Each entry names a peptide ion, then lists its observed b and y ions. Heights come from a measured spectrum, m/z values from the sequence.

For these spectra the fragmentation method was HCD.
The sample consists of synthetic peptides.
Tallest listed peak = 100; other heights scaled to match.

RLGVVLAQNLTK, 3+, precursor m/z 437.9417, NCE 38
147.113(10) <y1>
248.160(22) <y2>
270.192(1) <b2>
327.214(22) <b3>
355.240(1) <b7(2+)>
361.245(10) <y3>
426.282(100) <b4>
475.287(15) <y4>
476.290(3) <b9(2+)>
525.351(90) <b5>
603.346(12) <y5>
638.435(19) <b6>
674.383(34) <y6>
709.472(3) <b7>
787.467(11) <y7>
837.531(1) <b8>
886.536(1) <y8>
951.573(1) <b9>

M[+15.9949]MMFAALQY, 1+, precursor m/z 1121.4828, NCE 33
279.083(100) <b2>
310.140(10) <y2>
410.124(74) <b3>
423.224(4) <y3>
557.192(19) <b4>
628.229(22) <b5>
699.266(29) <b6>
812.350(8) <b7>

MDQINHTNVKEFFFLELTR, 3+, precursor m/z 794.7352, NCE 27
175.119(20) <y1>
247.075(11) <b2>
375.133(51) <b3>
389.251(11) <y3>
488.217(11) <b4>
518.293(30) <y4>
631.377(52) <y5>
655.812(73) <b11(2+)>
729.346(33) <b12(2+)>
771.919(11) <y12(2+)>
778.446(100) <y6>
802.880(27) <b13(2+)>
822.443(22) <y13(2+)>
890.973(27) <y14(2+)>
925.514(69) <y7>
947.994(45) <y15(2+)>
954.410(22) <b8>
1004.536(38) <y16(2+)>
1053.478(60) <b9>
1068.565(12) <y17(2+)>
1072.583(77) <y8>
1126.079(13) <y18(2+)>
1201.625(54) <y9>
1329.720(19) <y10>

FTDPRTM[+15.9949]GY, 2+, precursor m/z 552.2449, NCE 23
182.081(10) <y1>
239.103(8) <y2>
249.123(39) <b2>
364.150(18) <b3>
370.673(3) <y6(2+)>
386.138(1) <y3>
428.187(5) <y7(2+)>
433.197(3) <b7(2+)>
461.203(1) <b4>
461.708(5) <b8(2+)>
478.711(6) <y8(2+)>
487.186(1) <y4>
617.304(2) <b5>
643.287(2) <y5>
718.352(1) <b6>
740.340(100) <y6>
855.367(66) <y7>
865.387(7) <b7>
922.409(5) <b8>
956.414(18) <y8>

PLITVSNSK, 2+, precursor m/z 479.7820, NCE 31
147.113(4) <y1>
211.144(87) <b2>
234.145(8) <y2>
324.228(9) <b3>
348.188(10) <y3>
425.276(2) <b4>
435.220(34) <y4>
524.344(1) <b5>
534.288(21) <y5>
635.336(73) <y6>
748.420(100) <y7>
861.504(35) <y8>

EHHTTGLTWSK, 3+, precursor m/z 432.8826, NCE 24
147.113(12) <y1>
210.616(1) <y3(2+)>
234.145(28) <y2>
253.111(3) <b4(2+)>
261.140(20) <y4(2+)>
267.109(6) <b2>
303.635(6) <b5(2+)>
317.682(5) <y5(2+)>
332.146(4) <b6(2+)>
346.192(2) <y6(2+)>
388.688(7) <b7(2+)>
396.716(4) <y7(2+)>
404.168(13) <b3>
420.224(36) <y3>
439.212(4) <b8(2+)>
447.240(2) <y8(2+)>
505.215(4) <b4>
515.769(5) <y9(2+)>
521.272(100) <y4>
532.251(1) <b9(2+)>
584.299(5) <y10(2+)>
606.263(4) <b5>
634.356(18) <y5>
663.284(11) <b6>
691.377(56) <y6>
776.369(4) <b7>
792.425(7) <y7>
877.416(2) <b8>
893.473(1) <y8>

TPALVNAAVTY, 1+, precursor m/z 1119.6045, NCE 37
182.081(1) <y1>
199.108(29) <b2>
270.145(100) <b3>
283.129(4) <y2>
382.197(2) <y3>
383.229(49) <b4>
453.234(1) <y4>
482.297(13) <b5>
524.271(1) <y5>
596.340(5) <b6>
667.377(8) <b7>
738.414(1) <b8>

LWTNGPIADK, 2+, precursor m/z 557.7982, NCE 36
147.113(24) <y1>
262.140(20) <y2>
300.171(31) <b2>
333.177(49) <y3>
543.314(30) <y5>
600.335(52) <y6>
714.378(36) <y7>
815.426(100) <y8>
1001.505(12) <y9>

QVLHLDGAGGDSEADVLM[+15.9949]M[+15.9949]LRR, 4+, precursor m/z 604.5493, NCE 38
175.119(100) <y1>
228.134(33) <b2>
341.218(7) <b3>
369.691(7) <y5(2+)>
382.208(9) <b7(2+)>
426.233(15) <y6(2+)>
475.767(40) <y7(2+)>
478.277(50) <b4>
533.281(41) <y8(2+)>
568.799(67) <y9(2+)>
591.361(33) <b5>
633.321(29) <y10(2+)>
676.837(42) <y11(2+)>
706.388(34) <b6>
734.350(14) <y12(2+)>
762.861(16) <y13(2+)>
763.410(84) <b7>
791.372(47) <y14(2+)>
834.447(43) <b8>
855.401(10) <y16(2+)>
891.468(13) <b9>
948.490(9) <b10>
1063.517(14) <b11>

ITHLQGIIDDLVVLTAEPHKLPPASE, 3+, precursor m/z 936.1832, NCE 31
148.060(2) <y1>
235.092(6) <y2>
352.198(24) <b3>
403.182(13) <y4>
465.282(10) <b4>
488.267(10) <y9(2+)>
500.235(100) <y5>
553.796(20) <b10(2+)>
593.341(12) <b5>
610.338(10) <b11(2+)>
613.319(8) <y6>
638.830(3) <y12(2+)>
650.362(7) <b6>
659.872(11) <b12(2+)>
695.372(4) <y13(2+)>
741.414(9) <y7>
763.446(13) <b7>
876.530(8) <b8>
878.473(4) <y8>
975.526(23) <y9>
991.557(6) <b9>
1097.615(6) <b20(2+)>
1104.568(6) <y10>
1106.584(22) <b10>
1107.604(15) <y21(2+)>
1154.157(6) <b21(2+)>
1175.605(10) <y11>
1202.684(3) <b22(2+)>
1219.668(21) <b11>
1276.653(11) <y12>
1318.737(18) <b12>
1389.737(10) <y13>
1417.805(6) <b13>

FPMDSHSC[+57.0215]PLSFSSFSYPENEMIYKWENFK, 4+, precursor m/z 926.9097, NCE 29
147.113(7) <y1>
245.128(12) <b2>
294.181(14) <y2>
408.224(10) <y3>
481.678(20) <b8(2+)>
530.205(8) <b9(2+)>
586.747(17) <b10(2+)>
630.263(18) <b11(2+)>
723.346(21) <y5>
747.313(9) <b13(2+)>
751.361(7) <y11(2+)>
815.882(8) <y12(2+)>
851.441(16) <y6>
864.409(100) <y13(2+)>
945.940(19) <y14(2+)>
962.349(23) <b8>
989.456(22) <y15(2+)>
1014.504(19) <y7>
1062.990(19) <y16(2+)>
1106.506(18) <y17(2+)>
1150.022(15) <y18(2+)>
1172.486(14) <b10>
1727.810(8) <y13>

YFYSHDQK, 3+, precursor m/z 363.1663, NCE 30
147.113(22) <y1>
264.132(15) <y4(2+)>
275.171(44) <y2>
307.648(22) <y5(2+)>
311.139(13) <b2>
389.180(17) <y6(2+)>
390.198(44) <y3>
462.714(3) <y7(2+)>
527.257(35) <y4>
561.234(6) <b4>
614.289(100) <y5>
777.353(30) <y6>

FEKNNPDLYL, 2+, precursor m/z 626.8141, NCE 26
132.102(14) <y1>
277.118(15) <b2>
295.165(80) <y2>
405.213(2) <b3>
408.249(2) <y3>
423.193(31) <b7(2+)>
479.735(29) <b8(2+)>
519.256(4) <b4>
561.267(19) <b9(2+)>
620.329(16) <y5>
633.299(19) <b5>
730.352(4) <b6>
845.379(37) <b7>
958.463(100) <b8>
976.510(31) <y8>
1105.552(6) <y9>
1121.526(17) <b9>

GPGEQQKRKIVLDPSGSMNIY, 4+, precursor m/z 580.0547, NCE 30
155.081(4) <b2>
182.081(100) <y1>
212.103(2) <b3>
295.165(11) <y2>
341.146(2) <b4>
441.233(1) <b8(2+)>
445.602(1) <b12(3+)>
483.944(7) <b13(3+)>
516.295(3) <b14(3+)>
545.306(7) <b15(3+)>
561.823(3) <b10(2+)>
564.313(8) <b16(3+)>
574.319(2) <y15(3+)>
593.323(40) <b17(3+)>
597.263(1) <b6>
611.357(4) <b11(2+)>
637.004(6) <b18(3+)>
667.899(9) <b12(2+)>
675.018(22) <b19(3+)>
712.713(9) <b20(3+)>
725.412(48) <b13(2+)>
773.939(3) <b14(2+)>
817.455(11) <b15(2+)>
845.965(22) <b16(2+)>
889.481(66) <b17(2+)>
955.002(30) <b18(2+)>
1012.023(44) <b19(2+)>
1334.790(1) <b12>
1449.817(4) <b13>